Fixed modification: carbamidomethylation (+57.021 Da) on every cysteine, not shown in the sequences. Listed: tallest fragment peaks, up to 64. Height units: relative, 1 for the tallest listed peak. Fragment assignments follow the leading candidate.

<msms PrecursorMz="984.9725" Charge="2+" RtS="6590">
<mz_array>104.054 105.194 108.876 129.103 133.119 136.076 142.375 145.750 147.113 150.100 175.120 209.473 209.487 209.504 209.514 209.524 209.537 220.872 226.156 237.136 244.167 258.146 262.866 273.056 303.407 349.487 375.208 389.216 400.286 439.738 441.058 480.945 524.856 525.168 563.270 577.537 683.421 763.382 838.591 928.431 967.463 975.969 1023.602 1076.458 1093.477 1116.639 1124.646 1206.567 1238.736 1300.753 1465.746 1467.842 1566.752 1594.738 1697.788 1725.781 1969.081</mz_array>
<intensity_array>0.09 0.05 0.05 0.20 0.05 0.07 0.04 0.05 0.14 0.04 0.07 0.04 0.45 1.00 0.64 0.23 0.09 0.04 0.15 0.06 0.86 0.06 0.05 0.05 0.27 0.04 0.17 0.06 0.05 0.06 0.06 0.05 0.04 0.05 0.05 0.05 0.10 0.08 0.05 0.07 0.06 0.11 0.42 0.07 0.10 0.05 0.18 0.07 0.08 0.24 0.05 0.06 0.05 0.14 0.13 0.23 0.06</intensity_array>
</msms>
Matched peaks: 104.054 = Imm-M, 129.103 = y1-H2O, 136.076 = Imm-Y, 147.113 = y1, 226.156 = y2-H2O, 244.167 = y2, 258.146 = int(SLG), 375.208 = y3, 563.270 = y5, 763.382 = y7, 975.969 = p-H2O²⁺, 1076.458 = b9-NH3, 1093.477 = b9, 1206.567 = b10, 1566.752 = a14, 1594.738 = b14, 1697.788 = a15, 1725.781 = b15
Match: QAIRDCGYEISLGMMPK (strong)
Modifications: only the fixed ones
Formula: C83H137N23O26S3
Mass error: +1.9 ppm
Explained intensity: 35%
Bonds covered: 6 of 16
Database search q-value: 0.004

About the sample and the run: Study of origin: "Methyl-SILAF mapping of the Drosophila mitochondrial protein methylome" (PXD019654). The sample under study is from Drosophila melanogaster. The study maps mitochondrial protein methylation in Drosophila larvae using stable isotope labelling of amino acids in flies (methyl-SILAF) on holidic food. These runs appear to test whether folate species contribute methyl groups to proteins: larvae were fed heavy-labelled serine and total lysates were compared with a background run. The protease here was trypsin. Ions fragmented via HCD.